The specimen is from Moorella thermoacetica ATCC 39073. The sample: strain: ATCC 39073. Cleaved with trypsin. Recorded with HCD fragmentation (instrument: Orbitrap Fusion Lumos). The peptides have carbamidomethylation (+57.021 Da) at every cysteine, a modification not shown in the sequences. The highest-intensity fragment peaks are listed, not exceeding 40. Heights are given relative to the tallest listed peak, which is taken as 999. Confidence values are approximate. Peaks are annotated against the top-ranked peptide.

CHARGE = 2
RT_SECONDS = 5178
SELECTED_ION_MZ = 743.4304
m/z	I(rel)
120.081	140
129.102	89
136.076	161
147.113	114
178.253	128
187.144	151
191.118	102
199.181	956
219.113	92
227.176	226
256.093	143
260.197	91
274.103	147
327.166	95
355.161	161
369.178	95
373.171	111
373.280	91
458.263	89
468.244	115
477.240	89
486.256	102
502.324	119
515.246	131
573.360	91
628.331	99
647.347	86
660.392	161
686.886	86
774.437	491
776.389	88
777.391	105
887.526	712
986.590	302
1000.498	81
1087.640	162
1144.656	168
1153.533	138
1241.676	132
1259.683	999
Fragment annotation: 129.102 y1-H2O | 147.113 y1 | 199.181 a2 | 227.176 b2 | 256.093 internal DGT-H2O | 260.197 y2 | 274.103 internal DGT | 373.171 internal DGTV | 373.280 y3 | 502.324 y4 | 573.360 y5 | 660.392 y6 | 686.886 y13(2+) | 774.437 y7 | 887.526 y8 | 986.590 y9 | 1087.640 y10 | 1144.656 y11 | 1241.676 y12-H2O | 1259.683 y12
Peptide call: LLDGTVINSAELLK
Confidence: 99%
Elemental formula: C66H116N16O22
Share of listed intensity explained: 71%
Backbone bonds with an ion: 13 of 13
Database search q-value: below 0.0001
Measured neutral mass: 1484.846 Da
Stretches of unproven order: none